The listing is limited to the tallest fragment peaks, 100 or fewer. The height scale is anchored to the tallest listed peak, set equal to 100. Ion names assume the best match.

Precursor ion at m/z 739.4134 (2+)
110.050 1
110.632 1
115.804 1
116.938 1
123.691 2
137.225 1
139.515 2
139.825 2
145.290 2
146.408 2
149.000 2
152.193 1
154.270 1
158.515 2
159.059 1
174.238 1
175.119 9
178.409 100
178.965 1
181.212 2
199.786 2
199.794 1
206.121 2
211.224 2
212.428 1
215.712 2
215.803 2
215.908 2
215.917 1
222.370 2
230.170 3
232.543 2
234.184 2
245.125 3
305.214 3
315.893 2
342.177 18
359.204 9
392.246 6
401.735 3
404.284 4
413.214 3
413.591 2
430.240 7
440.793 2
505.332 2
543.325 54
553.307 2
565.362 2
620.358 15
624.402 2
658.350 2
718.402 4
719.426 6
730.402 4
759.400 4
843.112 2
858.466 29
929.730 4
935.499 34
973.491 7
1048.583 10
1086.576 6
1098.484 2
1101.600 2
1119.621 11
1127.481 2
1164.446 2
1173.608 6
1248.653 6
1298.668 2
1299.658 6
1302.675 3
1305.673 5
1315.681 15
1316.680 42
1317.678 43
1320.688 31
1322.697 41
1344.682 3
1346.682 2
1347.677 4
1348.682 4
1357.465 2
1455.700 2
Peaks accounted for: [(175.119, "y1"), (359.204, "y3"), (430.240, "y4"), (543.325, "y5"), (658.350, "y6"), (759.400, "y7"), (858.466, "y8"), (973.491, "y9"), (1086.576, "y10"), (392.246, "b1"), (505.332, "b2"), (620.358, "b3"), (719.426, "b4"), (935.499, "b6"), (1048.583, "b7"), (1119.621, "b8"), (245.125, "y2-NH3"), (342.177, "y3-NH3"), (413.214, "y4-NH3"), (730.402, "p-H2O++"), (305.214, "tag ion")]
Call: [TMTpro]-SLDVTDIAPSR
Probability correct: 0.99
Mods: a TMTpro tag on the N-terminus
Chemical formula: C57[13C]7H109N15[15N]2O22
Calculated mass: 1476.8109 Da
Mass error: +0.9 ppm
Share of listed intensity explained: 38%
Bonds covered: 9 of 10
Protein match: DNA repair protein XRCC4 (XRCC4, Q13426)
Taxon: Homo sapiens
Neutral mass: 1476.812 Da
Termini: one end was not made by the enzyme
Order not fixed by the main ion series: P9-S10

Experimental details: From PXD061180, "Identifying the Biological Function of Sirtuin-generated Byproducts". In terms of species, the sample is from Homo sapiens. The study asks whether O-acetyl-ADP-ribose, a byproduct of sirtuin deacetylation, and related metabolites bind proteins. HCT116 cell lysates were treated with water or each metabolite, heated over a temperature gradient, and the soluble proteome was quantified in one TMTpro multiplex using a proteome integral solubility (PISA) assay. The runs are basic reversed-phase fractions of that single multiplex. Recorded for this sample: strain: HCT116; material: cell lysate; extract: soluble fraction after 48-58 °C heat gradient; multiplexed treatments: water control, O-acetyl-ADP-ribose, ADP-ribose, nicotinamide, NAD, AMP (1 mM each). Proteolysis was carried out with trypsin. The instrument in this experiment was Orbitrap Fusion Lumos; ions were fragmented by HCD.